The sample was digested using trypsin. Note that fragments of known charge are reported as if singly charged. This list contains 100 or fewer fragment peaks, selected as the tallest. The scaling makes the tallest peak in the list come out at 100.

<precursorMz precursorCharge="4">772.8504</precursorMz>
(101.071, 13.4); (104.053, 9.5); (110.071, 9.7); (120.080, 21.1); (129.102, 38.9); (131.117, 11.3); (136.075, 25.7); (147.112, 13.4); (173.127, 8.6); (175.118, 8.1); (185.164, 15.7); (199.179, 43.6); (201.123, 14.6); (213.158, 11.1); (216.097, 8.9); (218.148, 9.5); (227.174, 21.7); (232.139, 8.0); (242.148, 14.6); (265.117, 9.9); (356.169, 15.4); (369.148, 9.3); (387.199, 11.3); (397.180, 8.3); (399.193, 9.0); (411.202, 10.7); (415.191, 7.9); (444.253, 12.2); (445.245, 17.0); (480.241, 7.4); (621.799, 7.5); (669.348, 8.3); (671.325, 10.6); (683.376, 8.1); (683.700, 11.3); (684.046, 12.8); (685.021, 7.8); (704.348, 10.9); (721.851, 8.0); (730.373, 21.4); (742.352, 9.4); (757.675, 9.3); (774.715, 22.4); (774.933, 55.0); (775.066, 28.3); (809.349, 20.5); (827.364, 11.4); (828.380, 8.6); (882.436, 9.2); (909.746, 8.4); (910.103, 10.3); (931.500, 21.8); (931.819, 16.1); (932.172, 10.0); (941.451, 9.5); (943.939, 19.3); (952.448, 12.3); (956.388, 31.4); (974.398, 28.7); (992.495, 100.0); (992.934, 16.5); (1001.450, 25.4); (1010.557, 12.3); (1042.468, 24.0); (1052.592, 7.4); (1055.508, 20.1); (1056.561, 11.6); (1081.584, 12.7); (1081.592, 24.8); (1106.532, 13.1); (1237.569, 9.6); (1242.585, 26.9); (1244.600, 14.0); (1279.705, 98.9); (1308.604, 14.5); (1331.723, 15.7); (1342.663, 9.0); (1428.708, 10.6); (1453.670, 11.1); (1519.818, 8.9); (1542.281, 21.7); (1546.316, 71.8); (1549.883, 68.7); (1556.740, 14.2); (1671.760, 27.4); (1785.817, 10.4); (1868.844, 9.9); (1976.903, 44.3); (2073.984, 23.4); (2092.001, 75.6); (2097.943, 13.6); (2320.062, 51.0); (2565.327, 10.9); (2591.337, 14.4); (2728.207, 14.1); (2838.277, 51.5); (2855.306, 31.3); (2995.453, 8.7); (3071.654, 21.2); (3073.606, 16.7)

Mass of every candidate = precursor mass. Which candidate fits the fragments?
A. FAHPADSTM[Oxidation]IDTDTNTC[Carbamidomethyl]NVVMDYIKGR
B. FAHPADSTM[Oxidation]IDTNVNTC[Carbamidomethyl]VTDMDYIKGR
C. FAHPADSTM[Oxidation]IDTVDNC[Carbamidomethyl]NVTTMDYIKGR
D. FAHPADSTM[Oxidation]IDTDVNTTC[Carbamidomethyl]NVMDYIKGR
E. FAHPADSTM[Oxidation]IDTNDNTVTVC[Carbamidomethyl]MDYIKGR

E - FAHPADSTM[Oxidation]IDTNDNTVTVC[Carbamidomethyl]MDYIKGR.

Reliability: 99%
Peak labels:
175.118 → y1
232.139 → y2
882.436 → y7
1042.468 → y8
1242.585 → y10
621.799 → y10^2
671.325 → y11^2
721.851 → y12^2
1556.740 → y13
1671.760 → y14
1785.817 → y15
943.939 → y16^2
1001.450 → y17^2
356.169 → b3
827.364 → b8
974.398 → b9
1868.844 → y16-H2O
992.934 → y17-NH3^2
2097.943 → y18-NH3
809.349 → b8-H2O
956.388 → b9-H2O
104.053 → immonium M
110.071 → immonium H
120.080 → immonium F
136.075 → immonium Y